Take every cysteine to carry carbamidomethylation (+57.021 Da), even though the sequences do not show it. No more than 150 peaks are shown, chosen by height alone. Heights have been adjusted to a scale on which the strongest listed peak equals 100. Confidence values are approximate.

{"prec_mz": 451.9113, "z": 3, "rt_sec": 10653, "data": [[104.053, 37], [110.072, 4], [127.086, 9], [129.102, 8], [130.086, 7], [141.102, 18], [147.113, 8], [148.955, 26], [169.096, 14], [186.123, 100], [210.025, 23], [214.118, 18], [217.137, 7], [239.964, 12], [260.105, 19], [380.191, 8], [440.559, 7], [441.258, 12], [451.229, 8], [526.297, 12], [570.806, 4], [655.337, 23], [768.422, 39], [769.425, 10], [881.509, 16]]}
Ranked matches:
1. NVAGMIIEHLEK (confidence 0.99)
Mods: none
Formula: C59H100N16O18S
Precursor error: -0.1 ppm
Share of listed intensity explained: 72%
Species: Pseudomonas putida
Order not shown by the fragments: N1-V2, A3-M5, H9-E11
Identified fragments: {"104.053": "Imm-M", "110.072": "Imm-H", "129.102": "y1-H2O", "130.086": "y1-NH3", "147.113": "y1", "186.123": "a2", "214.118": "b2", "260.105": "int(AGM)", "380.191": "int(IEH)", "441.258": "y7++", "526.297": "y4", "570.806": "y10++", "655.337": "y5", "768.422": "y6", "769.425": "y6 isotope", "881.509": "y7"}

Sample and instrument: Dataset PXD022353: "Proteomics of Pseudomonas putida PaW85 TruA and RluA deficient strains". Sample organism: Pseudomonas putida KT2440. Conditions of this sample: strain: PaW85 (KT2440 isogenic); material: whole cells; genotype: wild type; medium: M9 glucose + casamino acids; time: mid-log phase. Digestion protease: trypsin. Source instrument: LTQ Orbitrap XL.